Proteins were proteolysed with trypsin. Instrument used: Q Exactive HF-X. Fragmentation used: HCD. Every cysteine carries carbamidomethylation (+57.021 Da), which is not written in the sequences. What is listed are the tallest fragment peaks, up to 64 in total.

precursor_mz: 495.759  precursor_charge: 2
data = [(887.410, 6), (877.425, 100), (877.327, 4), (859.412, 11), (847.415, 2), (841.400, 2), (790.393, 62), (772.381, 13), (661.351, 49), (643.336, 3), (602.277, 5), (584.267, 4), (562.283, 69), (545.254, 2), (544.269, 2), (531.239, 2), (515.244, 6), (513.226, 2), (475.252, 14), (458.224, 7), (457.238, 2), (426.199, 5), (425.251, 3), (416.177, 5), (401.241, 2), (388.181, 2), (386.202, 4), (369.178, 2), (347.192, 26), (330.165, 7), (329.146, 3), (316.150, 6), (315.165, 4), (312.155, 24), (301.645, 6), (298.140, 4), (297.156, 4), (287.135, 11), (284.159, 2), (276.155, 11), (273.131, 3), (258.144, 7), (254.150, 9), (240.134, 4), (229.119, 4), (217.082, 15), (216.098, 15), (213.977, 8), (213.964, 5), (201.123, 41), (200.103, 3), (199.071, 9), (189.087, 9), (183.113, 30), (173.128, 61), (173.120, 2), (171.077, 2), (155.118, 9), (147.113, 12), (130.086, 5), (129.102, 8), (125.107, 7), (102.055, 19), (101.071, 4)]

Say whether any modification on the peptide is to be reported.
None to report.

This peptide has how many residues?
Residues: 9.

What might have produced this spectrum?
LSEVSQAEK
Est. probability: 99%

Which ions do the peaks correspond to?
immonium Q 101.071, immonium E 102.055, y1-18 129.102, y1-17 130.086, y1 147.113, a2 173.128, b2-18 183.113, int. SE-28 189.087, int. SE-18 199.071, int. QA 200.103, b2 201.123, int. SQ 216.098, int. SE 217.082, int. EV 229.119, y2-18 258.144, y5-17^2 273.131, y2 276.155, int. SQA 287.135, int. VSQ-18 297.156, int. SEV-18 298.140, b3-18 312.155, int. VSQ 315.165, int. SEV 316.150, int. QAE 329.146, b3 330.165, y3 347.192, int. VSQA 386.202, int. SQAE 416.177, y4-18 457.238, y4-17 458.224, y4 475.252, y5-18 544.269, y5-17 545.254, y5 562.283, y6-18 643.336, y6 661.351, y7-18 772.381, y7 790.393, y8-18 859.412, y8 877.425